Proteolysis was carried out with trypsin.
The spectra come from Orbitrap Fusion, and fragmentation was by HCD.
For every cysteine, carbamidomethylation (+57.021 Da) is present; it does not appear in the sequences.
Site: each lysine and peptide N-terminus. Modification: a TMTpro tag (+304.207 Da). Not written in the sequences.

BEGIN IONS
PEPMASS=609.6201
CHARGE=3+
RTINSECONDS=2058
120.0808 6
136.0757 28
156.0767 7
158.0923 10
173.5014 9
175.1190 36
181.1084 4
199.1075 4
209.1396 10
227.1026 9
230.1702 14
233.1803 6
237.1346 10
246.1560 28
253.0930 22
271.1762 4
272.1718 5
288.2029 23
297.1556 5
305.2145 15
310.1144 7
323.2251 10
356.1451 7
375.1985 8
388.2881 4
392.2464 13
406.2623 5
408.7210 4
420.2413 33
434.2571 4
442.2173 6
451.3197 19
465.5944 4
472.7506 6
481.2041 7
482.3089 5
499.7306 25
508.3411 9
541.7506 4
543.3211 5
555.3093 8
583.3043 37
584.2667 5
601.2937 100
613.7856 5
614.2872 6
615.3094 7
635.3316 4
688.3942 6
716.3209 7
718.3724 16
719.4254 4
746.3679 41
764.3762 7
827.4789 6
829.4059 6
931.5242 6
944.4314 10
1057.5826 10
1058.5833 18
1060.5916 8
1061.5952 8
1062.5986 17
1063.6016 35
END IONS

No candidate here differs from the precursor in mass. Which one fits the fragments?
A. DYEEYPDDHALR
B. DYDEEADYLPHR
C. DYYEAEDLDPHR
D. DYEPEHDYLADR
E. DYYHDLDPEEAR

The peptide is DYYHDLDPEEAR (E).

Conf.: 99%
Marked peaks: {"y1": 175.1190, "y2": 246.1560, "y3": 375.1985, "y5": 601.2937, "y6": 716.3209, "y7": 829.4059, "y8": 944.4314, "b1": 420.2413, "b2": 583.3043, "b3": 746.3679, "b4 2+": 442.2173, "b5 2+": 499.7306, "b7 2+": 613.7856, "y1-NH3": 158.0923, "y5-NH3": 584.2667, "a1": 392.2464, "a2": 555.3093, "a3": 718.3724, "PE-CO internal": 199.1075, "PE internal": 227.1026, "HD internal": 253.0930, "PEE internal": 356.1451, "HDLD internal": 481.2041, "imm. Y": 136.0757, "intact tag": 305.2145, "b7 2+ 13C": 614.2872}